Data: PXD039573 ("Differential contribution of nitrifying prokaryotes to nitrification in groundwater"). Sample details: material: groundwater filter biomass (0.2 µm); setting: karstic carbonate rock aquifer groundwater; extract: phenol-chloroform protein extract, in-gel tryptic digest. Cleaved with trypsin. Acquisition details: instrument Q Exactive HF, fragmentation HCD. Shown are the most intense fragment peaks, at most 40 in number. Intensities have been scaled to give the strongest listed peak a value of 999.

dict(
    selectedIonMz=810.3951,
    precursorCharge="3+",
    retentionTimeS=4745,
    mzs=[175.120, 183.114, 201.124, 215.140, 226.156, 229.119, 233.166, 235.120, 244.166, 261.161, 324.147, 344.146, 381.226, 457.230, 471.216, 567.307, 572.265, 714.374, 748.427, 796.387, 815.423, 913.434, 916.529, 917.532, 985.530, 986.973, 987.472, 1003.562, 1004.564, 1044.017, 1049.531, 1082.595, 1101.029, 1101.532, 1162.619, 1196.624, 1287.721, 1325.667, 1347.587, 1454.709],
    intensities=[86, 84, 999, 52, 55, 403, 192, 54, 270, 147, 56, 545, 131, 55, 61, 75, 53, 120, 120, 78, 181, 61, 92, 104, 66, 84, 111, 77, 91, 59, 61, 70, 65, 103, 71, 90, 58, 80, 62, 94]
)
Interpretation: DLDLFSFHEEGGPGLTFWHPK (confident, 99%)
Mods: none
Chemical formula: C115H157N27O32
Monoisotopic mass: 2428.1488 Da
Cleavages seen: 15 of 20
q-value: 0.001
Identified fragments:
a2 201.124
internal-LT 215.140
y2-18 226.156
b2 229.119
internal-LF-28 233.166
internal-HP 235.120
y2 244.166
internal-LF 261.161
internal-WH 324.147
b3 344.146
y3 381.226
b4 457.230
internal-FWH 471.216
y4 567.307
internal-TFWH 572.265
y5 714.374
y14(2+) 796.387
y6 815.423
y16(2+) 913.434
y8 985.530
y17(2+) 986.973
y17(2+)+i 987.472
y19(2+) 1101.029
y19(2+)+i 1101.532
y11 1196.624
y12 1325.667
b12 1347.587
y13 1454.709